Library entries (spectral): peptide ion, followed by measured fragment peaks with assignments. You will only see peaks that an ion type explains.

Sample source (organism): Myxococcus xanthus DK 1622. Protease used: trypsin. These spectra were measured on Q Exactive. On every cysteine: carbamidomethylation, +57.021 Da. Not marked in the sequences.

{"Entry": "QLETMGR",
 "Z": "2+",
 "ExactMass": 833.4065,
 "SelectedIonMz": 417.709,
 "data": {"84.045": [26, "immonium E-H2O"],"86.097": [100, "immonium L/I"],"101.071": [16, "a1"],"102.055": [32, "immonium E"],"104.053": [16, "immonium M"],"158.092": [12, "y1-NH3"],"175.119": [41, "y1"],"214.155": [14, "a2"],"232.141": [23, "y2"],"363.179": [17, "y3"],"408.705": [45, "precursor-H2O^2+"],"464.227": [25, "y4"],"575.262": [11, "y5-H2O"],"593.271": [31, "y5"]}}
Confidence: 99%

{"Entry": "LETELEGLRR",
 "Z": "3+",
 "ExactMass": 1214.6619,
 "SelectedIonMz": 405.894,
 "data": {"84.045": [6, "immonium E-H2O"],"86.097": [100, "immonium L/I"],"102.055": [10, "immonium E"],"112.087": [7, "immonium R-NH3"],"175.119": [18, "y1"],"203.103": [9, "int ET-CO"],"215.139": [28, "a2"],"231.098": [13, "int ET"],"243.134": [9, "b2"],"251.166": [6, "y4^2+"],"315.688": [3, "y5^2+"],"372.229": [16, "y6^2+"],"436.752": [3, "y7^2+"],"456.258": [3, "int EGLR"],"484.298": [4, "y4-NH3"],"487.275": [58, "y8^2+"],"542.792": [17, "y9-H2O^2+"],"551.797": [29, "y9^2+"],"613.340": [5, "y5-NH3"],"726.425": [5, "y6-NH3"]}}
Confidence: 99%

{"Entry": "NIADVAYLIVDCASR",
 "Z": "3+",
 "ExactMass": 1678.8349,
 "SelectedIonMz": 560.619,
 "data": {"136.076": [64, "immonium Y"],"175.119": [34, "y1"],"200.139": [71, "a2"],"215.103": [7, "int DV"],"228.135": [30, "b2"],"286.138": [13, "int ADV"],"493.217": [62, "y4"],"584.302": [8, "b6"],"608.244": [73, "y5"],"707.314": [100, "y6"],"747.365": [9, "b7"],"820.397": [44, "y7"]}}
Confidence: 99%

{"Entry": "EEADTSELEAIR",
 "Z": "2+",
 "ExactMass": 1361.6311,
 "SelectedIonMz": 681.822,
 "data": {"102.055": [30, "a1"],"175.119": [47, "y1"],"187.071": [22, "int AD"],"217.081": [26, "int DT"],"231.097": [67, "a2"],"241.082": [62, "b2-H2O"],"259.092": [53, "b2"],"288.120": [16, "int ADT"],"288.203": [14, "y2"],"312.119": [29, "b3-H2O"],"359.240": [38, "y3"],"427.145": [13, "b4-H2O"],"488.283": [42, "y4"],"528.192": [27, "b5-H2O"],"601.366": [61, "y5"],"730.409": [50, "y6"],"817.441": [100, "y7"],"918.488": [67, "y8"],"1033.515": [56, "y9"],"1104.553": [66, "y10"]}}
Confidence: 99%

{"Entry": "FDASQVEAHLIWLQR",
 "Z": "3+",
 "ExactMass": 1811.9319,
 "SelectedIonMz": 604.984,
 "data": {"159.077": [16, "int AS"],"175.119": [45, "y1"],"209.104": [16, "int AH"],"216.098": [26, "int SQ"],"235.107": [71, "a2"],"263.103": [100, "b2"],"269.124": [13, "int ASQ-H2O"],"287.134": [13, "int ASQ"],"303.178": [15, "y2"],"334.140": [18, "b3"],"416.262": [19, "y3"],"483.289": [15, "y7^2+"],"602.341": [52, "y4"],"632.862": [16, "y10^2+"],"688.384": [17, "y11-NH3^2+"],"715.427": [58, "y5"],"740.403": [40, "y12^2+"],"775.923": [27, "y13^2+"],"828.508": [51, "y6"],"833.433": [13, "y14^2+"],"833.941": [16, "y14^2+ isotope"],"965.568": [37, "y7"],"1036.607": [34, "y8"],"1165.647": [45, "y9"],"1264.718": [16, "y10"]}}
Confidence: 99%